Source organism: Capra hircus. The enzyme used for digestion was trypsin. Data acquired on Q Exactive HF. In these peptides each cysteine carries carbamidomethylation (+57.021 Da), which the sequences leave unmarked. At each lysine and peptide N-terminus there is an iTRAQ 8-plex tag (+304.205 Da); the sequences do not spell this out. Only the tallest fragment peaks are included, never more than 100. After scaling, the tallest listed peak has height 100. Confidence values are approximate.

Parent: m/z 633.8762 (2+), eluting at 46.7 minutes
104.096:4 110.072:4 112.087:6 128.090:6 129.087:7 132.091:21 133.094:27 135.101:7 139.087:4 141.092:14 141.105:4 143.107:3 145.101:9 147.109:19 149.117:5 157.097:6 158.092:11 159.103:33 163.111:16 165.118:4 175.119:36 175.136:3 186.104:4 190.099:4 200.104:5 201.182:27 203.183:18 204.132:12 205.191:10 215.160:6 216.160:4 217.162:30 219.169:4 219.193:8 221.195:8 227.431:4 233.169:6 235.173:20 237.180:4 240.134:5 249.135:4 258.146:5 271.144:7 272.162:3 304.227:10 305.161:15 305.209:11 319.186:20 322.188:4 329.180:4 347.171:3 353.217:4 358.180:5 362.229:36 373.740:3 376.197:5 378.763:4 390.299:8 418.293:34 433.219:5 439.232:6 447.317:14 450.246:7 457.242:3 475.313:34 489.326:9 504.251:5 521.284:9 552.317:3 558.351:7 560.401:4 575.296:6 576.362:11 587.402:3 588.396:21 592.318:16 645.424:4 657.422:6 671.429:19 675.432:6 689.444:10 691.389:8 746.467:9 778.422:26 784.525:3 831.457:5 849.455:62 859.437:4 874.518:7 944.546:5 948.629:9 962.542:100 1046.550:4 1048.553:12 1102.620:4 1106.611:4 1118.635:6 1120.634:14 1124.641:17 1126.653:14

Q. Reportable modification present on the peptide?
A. No, none to report.

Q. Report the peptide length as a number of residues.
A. Number of residues: 10.

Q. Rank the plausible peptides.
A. LASVAAGAFR (99%)

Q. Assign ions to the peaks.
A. 175.12 is y1, 322.19 is y2, 450.25 is y4, 521.28 is y5, 592.32 is y6, 691.39 is y7, 778.42 is y8, 849.46 is y9, 418.29 is b1, 489.33 is b2, 576.36 is b3, 675.43 is b4, 746.47 is b5, 874.52 is b7, 158.09 is y1-17, 305.16 is y2-17, 376.20 is y3-17, 433.22 is y4-17, 504.25 is y5-17, 575.30 is y6-17, 831.46 is y9-18, 558.35 is b3-18, 657.42 is b4-18, 390.30 is a1, 200.10 is internal AAG, 240.13 is internal ASV-18, 258.15 is internal ASV, 329.18 is internal ASVA, 347.17 is internal AGAF, 112.09 is imm R-17

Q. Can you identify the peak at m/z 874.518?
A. That peak, m/z 874.518, is b7: the first 7 residues (LASVAAG), charge 1+.

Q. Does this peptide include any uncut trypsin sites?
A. Missed sites: 0.

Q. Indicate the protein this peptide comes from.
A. Leucine rich alpha-2-glycoprotein 1 (LRG1, A0A452EZ30), residues 254 to 263; number of other genes with the same peptide: 1.

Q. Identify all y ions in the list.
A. y1, y2, y4, y5, y6, y7, y8 and y9.